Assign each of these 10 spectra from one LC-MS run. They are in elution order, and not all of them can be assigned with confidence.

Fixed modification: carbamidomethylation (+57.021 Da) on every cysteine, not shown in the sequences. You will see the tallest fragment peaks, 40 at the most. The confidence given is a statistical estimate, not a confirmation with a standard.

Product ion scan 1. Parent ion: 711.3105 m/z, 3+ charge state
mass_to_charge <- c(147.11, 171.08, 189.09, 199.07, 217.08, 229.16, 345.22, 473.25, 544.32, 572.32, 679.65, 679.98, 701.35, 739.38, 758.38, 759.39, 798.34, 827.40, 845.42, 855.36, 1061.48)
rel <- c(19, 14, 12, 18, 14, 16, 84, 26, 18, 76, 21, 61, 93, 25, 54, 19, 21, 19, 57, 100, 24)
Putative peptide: RSQTVEGSTDSEGGGGTT[Phospho]PTK
Estimated confidence: likely, 80%
Runners-up: RSQTVEGSTDSEGGGGT[Phospho]TPTK, unlikely, 20%
Positional isomers that this scan does not fully resolve.
Ions assigned for the first candidate:
147.11  y1
345.22  y3
798.34  y8
855.36  y9
473.25  b4
572.32  b5
701.35  b6
758.38  b7
845.42  b8
1061.48  b10
827.40  b8-H2O
544.32  a5
171.08  internal-ST-H2O
189.09  internal-ST
199.07  internal-TD-H2O
217.08  internal-TD

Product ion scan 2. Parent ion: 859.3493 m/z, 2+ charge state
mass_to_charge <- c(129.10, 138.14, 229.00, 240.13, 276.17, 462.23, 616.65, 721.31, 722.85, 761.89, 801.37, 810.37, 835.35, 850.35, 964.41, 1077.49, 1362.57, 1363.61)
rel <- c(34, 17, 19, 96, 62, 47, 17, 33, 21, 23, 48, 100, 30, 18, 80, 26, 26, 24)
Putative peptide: EKS[Phospho]DTIENSGDGETR
Estimated confidence: likely, 80%
Runners-up: EKSDT[Phospho]IENSGDGETR, unlikely, 20%
Positional isomers that this scan does not fully resolve.
Ions assigned for the first candidate:
276.17  y2
462.23  y4
721.31  y7
835.35  y8
964.41  y9
1077.49  y10
1362.57  y13-H3PO4
240.13  b2-H2O
810.37  precursor-H3PO4++
850.35  precursor-H2O++

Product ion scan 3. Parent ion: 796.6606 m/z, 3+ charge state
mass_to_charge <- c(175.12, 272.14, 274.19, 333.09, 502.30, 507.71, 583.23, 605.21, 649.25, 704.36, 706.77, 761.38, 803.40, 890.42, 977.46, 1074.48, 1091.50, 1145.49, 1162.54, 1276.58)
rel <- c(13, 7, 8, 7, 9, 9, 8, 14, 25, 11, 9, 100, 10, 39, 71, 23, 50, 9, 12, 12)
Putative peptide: DRKNS[Phospho]DSNDNANSEGSDEVVR
Estimated confidence: possible, 50%
Runners-up: DRKNSDS[Phospho]NDNANSEGSDEVVR, possible, 50%
Positional isomers that this scan does not fully resolve.
Ions assigned for the first candidate:
175.12  y1
274.19  y2
502.30  y4
704.36  y6
761.38  y7
890.42  y8
977.46  y9
1091.50  y10
1162.54  y11
1276.58  y12
272.14  b2
649.25  b11++
1074.48  y10-NH3
507.71  b9-H3PO4++
605.21  b10-NH3++

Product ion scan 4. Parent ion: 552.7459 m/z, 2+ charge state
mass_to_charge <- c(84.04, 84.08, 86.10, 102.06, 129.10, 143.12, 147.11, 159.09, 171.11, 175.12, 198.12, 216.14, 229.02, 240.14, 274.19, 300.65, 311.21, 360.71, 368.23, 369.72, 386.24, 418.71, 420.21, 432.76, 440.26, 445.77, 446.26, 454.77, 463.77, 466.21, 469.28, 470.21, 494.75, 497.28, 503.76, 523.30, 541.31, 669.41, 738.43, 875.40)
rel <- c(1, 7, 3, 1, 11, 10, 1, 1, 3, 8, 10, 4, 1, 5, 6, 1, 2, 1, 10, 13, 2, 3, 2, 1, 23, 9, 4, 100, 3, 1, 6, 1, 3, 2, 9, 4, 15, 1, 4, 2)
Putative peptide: GIS[Phospho]KTPS[Phospho]VR
Estimated confidence: probable, 95%
Runners-up: none close
PTMs: phosphorylation on S3 and phosphorylation on S7
Elemental formula: C40H75N13O19P2
Ions assigned:
175.12  y1
274.19  y2
171.11  b2
466.21  b4
440.26  y4-H3PO4
541.31  y5-H3PO4
669.41  y6-H3PO4
418.71  y7-H3PO4++
240.14  b3-H3PO4
368.23  b4-H3PO4
469.28  b5-H3PO4
143.12  a2
503.76  precursor-H3PO4++
84.08  immonium K-NH3
86.10  immonium L/I

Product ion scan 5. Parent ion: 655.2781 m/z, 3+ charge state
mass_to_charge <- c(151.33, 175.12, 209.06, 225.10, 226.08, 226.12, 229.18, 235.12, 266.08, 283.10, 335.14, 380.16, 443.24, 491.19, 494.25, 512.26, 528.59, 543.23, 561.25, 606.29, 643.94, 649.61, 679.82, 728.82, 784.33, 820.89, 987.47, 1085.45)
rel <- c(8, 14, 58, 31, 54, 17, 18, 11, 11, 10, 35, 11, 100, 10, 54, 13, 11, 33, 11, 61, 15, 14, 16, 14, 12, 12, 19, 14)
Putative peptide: [Gln->pyro-Glu]-QNGPQFSHPSGPHS[Phospho]PGNR
Estimated confidence: confident, 99%
Runners-up: none close
PTMs: cyclisation to pyroglutamate on the N-terminus and phosphorylation on S14
Elemental formula: C80H115N28O29P
Ions assigned:
175.12  y1
443.24  y4
1085.45  y10
543.23  y10++
728.82  y13++
561.25  y15+++
226.08  b2
283.10  b3
380.16  b4
512.26  y5-H3PO4
987.47  y10-H3PO4
494.25  y10-H3PO4++
606.29  y12-H3PO4++
679.82  y13-H3PO4++
784.33  y14-NH3++
820.89  y16-H3PO4++
209.06  b2-NH3
266.08  b3-NH3
491.19  b5-NH3
649.61  precursor-NH3+++
225.10  internal-SH
226.12  internal-PQ
235.12  internal-HP

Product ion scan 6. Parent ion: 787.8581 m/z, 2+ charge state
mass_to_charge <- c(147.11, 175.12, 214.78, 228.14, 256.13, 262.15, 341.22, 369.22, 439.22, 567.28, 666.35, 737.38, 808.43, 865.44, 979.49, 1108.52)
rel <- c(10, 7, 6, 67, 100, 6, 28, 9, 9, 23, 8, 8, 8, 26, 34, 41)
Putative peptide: SS[Phospho]VIENGAAVQYEK
Estimated confidence: likely, 65%
Runners-up: S[Phospho]SVIENGAAVQYEK, unlikely, 30%
Positional isomers that this scan does not fully resolve.
Ions assigned for the first candidate:
147.11  y1
439.22  y3
567.28  y4
666.35  y5
737.38  y6
865.44  y8
979.49  y9
1108.52  y10
256.13  b3-H3PO4
369.22  b4-H3PO4
228.14  internal-VQ

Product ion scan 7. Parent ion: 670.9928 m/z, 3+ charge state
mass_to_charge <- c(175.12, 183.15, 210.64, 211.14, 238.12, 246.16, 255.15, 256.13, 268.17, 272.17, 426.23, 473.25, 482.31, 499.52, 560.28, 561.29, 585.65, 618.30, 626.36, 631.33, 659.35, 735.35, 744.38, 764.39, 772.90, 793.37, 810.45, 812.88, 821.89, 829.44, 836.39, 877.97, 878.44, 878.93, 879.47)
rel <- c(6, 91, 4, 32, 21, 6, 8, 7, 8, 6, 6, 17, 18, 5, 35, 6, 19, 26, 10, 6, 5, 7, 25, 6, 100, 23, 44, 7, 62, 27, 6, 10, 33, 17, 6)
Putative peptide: ASPLGPERPES[Phospho]PSGSPLPR
Estimated confidence: confident, 99%
Runners-up: none close
PTMs: phosphorylation on S11
Elemental formula: C83H136N25O31P
Ions assigned:
175.12  y1
272.17  y2
482.31  y4
626.36  y6
810.45  y8
793.37  y14++
821.89  y15++
618.30  y17+++
256.13  b3
426.23  b5
255.15  y2-NH3
879.47  y9-H3PO4
631.33  y12-H3PO4++
744.38  y14-H3PO4++
772.90  y15-H3PO4++
812.88  y15-H2O++
829.44  y16-H3PO4++
877.97  y17-H3PO4++
238.12  b3-H2O
183.15  internal-PL-CO
211.14  internal-PL
268.17  internal-PLG

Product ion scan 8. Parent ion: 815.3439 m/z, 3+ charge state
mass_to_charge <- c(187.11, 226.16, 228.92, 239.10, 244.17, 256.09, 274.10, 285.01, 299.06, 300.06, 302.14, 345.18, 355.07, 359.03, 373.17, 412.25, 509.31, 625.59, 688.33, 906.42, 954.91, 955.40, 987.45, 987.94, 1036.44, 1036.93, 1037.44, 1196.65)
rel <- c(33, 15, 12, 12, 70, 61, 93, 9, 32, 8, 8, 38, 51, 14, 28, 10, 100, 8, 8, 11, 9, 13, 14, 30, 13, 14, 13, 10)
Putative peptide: ASDVYGDEEDS[Phospho]PKDFAEPPAPK
Estimated confidence: probable, 90%
Runners-up: none close
PTMs: phosphorylation on S11
Elemental formula: C103H151N24O43P
Ions assigned:
244.17  y2
412.25  y4
509.31  y5
1196.65  y11
954.91  y17++
1036.44  y18++
274.10  b3
373.17  b4
226.16  y2-H2O
987.45  y18-H3PO4++
256.09  b3-H2O
345.18  a4
302.14  internal-SDV
688.33  internal-PKDFAE
955.40  y17++ iso1
987.94  y18-H3PO4++ iso1

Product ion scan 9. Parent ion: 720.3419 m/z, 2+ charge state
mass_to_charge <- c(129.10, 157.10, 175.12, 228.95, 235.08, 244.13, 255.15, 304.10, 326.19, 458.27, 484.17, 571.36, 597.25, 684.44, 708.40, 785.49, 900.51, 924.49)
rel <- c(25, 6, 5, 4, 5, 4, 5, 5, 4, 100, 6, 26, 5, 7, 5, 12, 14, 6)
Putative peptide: GVSS[Phospho]EDTLIPSVR
Estimated confidence: likely, 70%
Runners-up: GVS[Phospho]SEDTLIPSVR, unlikely, 25%
Positional isomers that this scan does not fully resolve.
Ions assigned for the first candidate:
175.12  y1
458.27  y4
571.36  y5
684.44  y6
785.49  y7
900.51  y8
157.10  b2
244.13  b3
129.10  a2

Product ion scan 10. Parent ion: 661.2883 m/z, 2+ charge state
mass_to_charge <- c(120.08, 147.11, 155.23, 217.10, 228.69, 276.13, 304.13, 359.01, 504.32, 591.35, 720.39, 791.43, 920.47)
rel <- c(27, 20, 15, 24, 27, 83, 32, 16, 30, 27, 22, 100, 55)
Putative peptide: SS[Phospho]FEAESPFLK
Estimated confidence: possible, 50%
Runners-up: S[Phospho]SFEAESPFLK, possible, 50%
Positional isomers that this scan does not fully resolve.
Ions assigned for the first candidate:
147.11  y1
504.32  y4
591.35  y5
720.39  y6
791.43  y7
920.47  y8
304.13  b3-H3PO4
120.08  immonium F

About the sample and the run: Organism of origin: Caenorhabditis elegans. Recorded for this sample: material: whole animals, neuronal proteins labelled by TurboID; genotype: pan-neuronal pkc-1(A160E) gain of function; pan-neuronal TurboID; time: young adult; extract: streptavidin-enriched proteins, phosphopeptides. The peptides come from proteins digested with trypsin. The spectra come from Q Exactive HF, and fragmentation was by HCD.